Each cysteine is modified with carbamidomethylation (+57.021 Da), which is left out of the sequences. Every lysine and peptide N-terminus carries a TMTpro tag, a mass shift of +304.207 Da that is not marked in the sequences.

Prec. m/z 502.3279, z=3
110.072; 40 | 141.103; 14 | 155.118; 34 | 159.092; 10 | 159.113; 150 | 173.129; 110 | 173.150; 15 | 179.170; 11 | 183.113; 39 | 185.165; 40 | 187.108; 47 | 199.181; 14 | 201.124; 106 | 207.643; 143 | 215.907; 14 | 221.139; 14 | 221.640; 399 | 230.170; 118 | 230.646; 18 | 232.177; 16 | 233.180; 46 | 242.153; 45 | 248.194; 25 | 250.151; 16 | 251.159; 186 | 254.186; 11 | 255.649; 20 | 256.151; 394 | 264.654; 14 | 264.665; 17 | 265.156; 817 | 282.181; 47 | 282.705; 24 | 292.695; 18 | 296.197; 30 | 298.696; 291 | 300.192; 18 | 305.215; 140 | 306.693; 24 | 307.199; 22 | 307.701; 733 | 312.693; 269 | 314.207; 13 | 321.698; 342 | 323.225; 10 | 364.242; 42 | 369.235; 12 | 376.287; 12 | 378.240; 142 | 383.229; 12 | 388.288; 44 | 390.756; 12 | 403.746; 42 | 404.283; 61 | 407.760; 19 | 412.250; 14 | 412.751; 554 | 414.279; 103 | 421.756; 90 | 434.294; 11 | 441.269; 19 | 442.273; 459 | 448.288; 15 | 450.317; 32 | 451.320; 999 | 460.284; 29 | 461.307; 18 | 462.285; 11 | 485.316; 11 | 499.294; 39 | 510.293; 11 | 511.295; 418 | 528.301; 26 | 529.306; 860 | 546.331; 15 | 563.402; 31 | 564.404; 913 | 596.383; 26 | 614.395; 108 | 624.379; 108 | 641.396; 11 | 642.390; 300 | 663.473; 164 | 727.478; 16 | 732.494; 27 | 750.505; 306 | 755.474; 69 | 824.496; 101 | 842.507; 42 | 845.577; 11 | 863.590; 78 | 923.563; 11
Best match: HSILSVLK
Confidence in the match: 0.99
PTMs: only the fixed ones
Formula: C57[13C]14H123N13[15N]4O17
Calculated mass: 1503.9634 Da
Explained intensity: 78%
Cleavages seen: 7 of 7
Source protein: NAD(P)H-hydrate epimerase (NAXE, Q8NCW5)
Residues: 201-208
Taxon: Homo sapiens
Measured neutral mass: 1503.962 Da
Residues whose order the peaks leave open: none
Interpreted peaks: 110.072 H immonium | 159.113 internal-SV-28 | 173.129 internal-SI-28 | 183.113 internal-SI-18 | 187.108 internal-SV | 201.124 internal-SI | 221.640 b1^2 | 256.151 b2-18^2 | 265.156 b2^2 | 282.181 internal-LSV-18 | 282.705 y2^2 | 296.197 internal-SIL-18 | 300.192 internal-LSV | 305.215 intact tag | 312.693 b3-18^2 | 314.207 internal-SIL | 321.698 b3^2 | 369.235 b4-18^2 | 378.240 b4^2 | 412.751 b5-18^2 | 414.279 a1 | 421.756 b5^2 | 434.294 y1-17 | 442.273 b1 | 451.320 y1 | 462.285 b6-18^2 | 511.295 b2-18 | 529.306 b2 | 564.404 y2 | 614.395 a3 | 624.379 b3-18 | 642.390 b3 | 663.473 y3 | 727.478 a4 | 732.494 y4-18 | 750.505 y4 | 755.474 b4 | 824.496 b5-18 | 842.507 b5 | 845.577 y5-18 | 863.590 y5 | 923.563 b6-18

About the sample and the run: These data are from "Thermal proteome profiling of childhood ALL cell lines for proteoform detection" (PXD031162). The sample derives from Homo sapiens. Digestion was done with trypsin. MS/MS on Q Exactive HF, fragmentation by HCD.